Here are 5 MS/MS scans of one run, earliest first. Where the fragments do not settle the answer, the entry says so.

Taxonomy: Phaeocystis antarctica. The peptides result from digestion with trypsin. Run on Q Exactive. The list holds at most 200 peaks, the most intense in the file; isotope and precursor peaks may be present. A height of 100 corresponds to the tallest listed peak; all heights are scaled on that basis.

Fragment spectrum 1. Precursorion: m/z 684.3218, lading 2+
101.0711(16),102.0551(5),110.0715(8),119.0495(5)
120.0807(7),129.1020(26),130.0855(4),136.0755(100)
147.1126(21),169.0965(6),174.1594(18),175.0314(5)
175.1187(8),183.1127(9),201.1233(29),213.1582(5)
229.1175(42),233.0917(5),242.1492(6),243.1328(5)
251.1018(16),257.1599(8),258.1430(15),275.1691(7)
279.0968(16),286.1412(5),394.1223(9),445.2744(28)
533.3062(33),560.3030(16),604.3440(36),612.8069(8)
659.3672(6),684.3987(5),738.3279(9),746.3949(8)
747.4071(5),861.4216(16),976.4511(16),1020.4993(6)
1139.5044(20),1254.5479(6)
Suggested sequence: IDYDDSVDGLQK [0.99]
Chemical formula: C58H90N14O24; Theoretical neutral mass: 1366.6252 Da; Backbone bonds with an ion: 10 of 11; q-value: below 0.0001; Stretches of unproven order: G9-L10
What each peak is: immonium Q at 101.0711, y(1)-H2O+ at 129.1020, y(1)-NH3+ at 130.0855, immonium Y at 136.0755, y(1)+ at 147.1126, a(2)+ at 201.1233, b(2)+ at 229.1175, int(LQ) at 242.1492, int(DY-CO) at 251.1018, y(2)-H2O+ at 257.1599, y(2)-NH3+ at 258.1430, y(2)+ at 275.1691, int(DY) at 279.0968, int(DYD) at 394.1223, y(4)+ at 445.2744, y(5)+ at 560.3030, y(6)+ at 659.3672, y(7)+ at 746.3949, y(8)+ at 861.4216, y(9)+ at 976.4511, y(10)+ at 1139.5044, y(11)+ at 1254.5479

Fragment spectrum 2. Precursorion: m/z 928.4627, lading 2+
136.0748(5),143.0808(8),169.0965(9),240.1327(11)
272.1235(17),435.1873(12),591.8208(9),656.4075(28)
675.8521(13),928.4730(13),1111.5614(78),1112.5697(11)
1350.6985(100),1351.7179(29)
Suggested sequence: AAEYAPAAPEGGDSPLIAR [0.90]
Chemical formula: C81H126N22O28; Theoretical neutral mass: 1854.9112 Da; Backbone bonds with an ion: 6 of 18; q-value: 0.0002; Stretches of unproven order: P6-A8, P9-D13, S14-R19
What each peak is: immonium Y at 136.0748, b(2)+ at 143.0808, int(AP) at 169.0965, int(APA) at 240.1327, b(3)+ at 272.1235, b(4)+ at 435.1873, y(6)+ at 656.4075, y(14)++ at 675.8521, y(11)+ at 1111.5614, y(11)+ isotope at 1112.5697, y(14)+ at 1350.6985

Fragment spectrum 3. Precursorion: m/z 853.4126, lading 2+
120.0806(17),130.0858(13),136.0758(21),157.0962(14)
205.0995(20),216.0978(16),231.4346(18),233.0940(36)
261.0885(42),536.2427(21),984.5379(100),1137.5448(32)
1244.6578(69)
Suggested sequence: TMNDPYPLAGAEVATR [0.60]
What each peak is: immonium Y at 136.0758, a(2)+ at 205.0995, b(2)+ at 233.0940, y(10)+ at 984.5379, y(12)+ at 1244.6578

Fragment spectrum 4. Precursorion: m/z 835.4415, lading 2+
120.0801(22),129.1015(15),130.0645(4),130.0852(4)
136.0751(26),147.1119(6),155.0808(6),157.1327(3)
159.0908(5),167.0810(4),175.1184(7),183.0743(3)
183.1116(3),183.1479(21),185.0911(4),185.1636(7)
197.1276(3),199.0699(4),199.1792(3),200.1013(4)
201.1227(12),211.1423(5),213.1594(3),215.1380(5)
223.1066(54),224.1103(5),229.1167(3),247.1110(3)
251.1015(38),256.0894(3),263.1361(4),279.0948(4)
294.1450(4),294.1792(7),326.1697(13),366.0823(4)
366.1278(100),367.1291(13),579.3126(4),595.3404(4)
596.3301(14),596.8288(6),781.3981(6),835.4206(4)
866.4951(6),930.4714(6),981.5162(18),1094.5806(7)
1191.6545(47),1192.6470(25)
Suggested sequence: SYDLPIDGTLTTVFK [0.99]
Chemical formula: C77H120N16O25; Theoretical neutral mass: 1668.8611 Da; Backbone bonds with an ion: 8 of 14; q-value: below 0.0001; Stretches of unproven order: S1-Y2, P5-I6, G8-L10, T11-V13
What each peak is: immonium F at 120.0801, y(1)-H2O+ at 129.1015, y(1)-NH3+ at 130.0852, immonium Y at 136.0751, y(1)+ at 147.1119, int(TV-H2O) at 183.1116, int(LP-CO) at 183.1479, int(TL-H2O) at 197.1276, int(TV) at 201.1227, int(LP) at 211.1423, int(TL) at 215.1380, a(2)+ at 223.1066, a(2)+ isotope at 224.1103, int(DL) at 229.1167, b(2)+ at 251.1015, int(YD) at 279.0948, y(2)+ at 294.1792, int(DLP) at 326.1697, b(3)+ at 366.1278, b(3)+ isotope at 367.1291, y(5)+ at 595.3404, y(11)++ at 596.3301, y(11)++ isotope at 596.8288, y(8)+ at 866.4951, y(9)+ at 981.5162, y(11)+ at 1191.6545

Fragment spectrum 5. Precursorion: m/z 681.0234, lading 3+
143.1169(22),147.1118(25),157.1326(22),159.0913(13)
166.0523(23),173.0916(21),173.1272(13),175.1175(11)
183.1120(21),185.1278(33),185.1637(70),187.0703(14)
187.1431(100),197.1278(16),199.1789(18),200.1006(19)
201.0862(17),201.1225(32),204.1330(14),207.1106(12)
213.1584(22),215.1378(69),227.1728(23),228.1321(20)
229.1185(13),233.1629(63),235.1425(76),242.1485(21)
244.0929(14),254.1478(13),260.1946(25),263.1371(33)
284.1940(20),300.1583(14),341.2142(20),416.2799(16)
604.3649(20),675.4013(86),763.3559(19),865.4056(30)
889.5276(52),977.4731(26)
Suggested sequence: YVIGGGM[+15.9949]ETEVTLATSGVLK [0.90]
Chemical formula: C89H149N21O31S; Theoretical neutral mass: 2040.0449 Da; Backbone bonds with an ion: 7 of 19; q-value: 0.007; Stretches of unproven order: Y1-V2, I3-V11, T12-L13, T15-S16, G17-V18
What each peak is: y(1)+ at 147.1118, int(IGG) at 228.1321, a(2)+ at 235.1425, y(2)+ at 260.1946, b(2)+ at 263.1371, y(4)+ at 416.2799, y(6)+ at 604.3649, y(7)+ at 675.4013, y(9)+ at 889.5276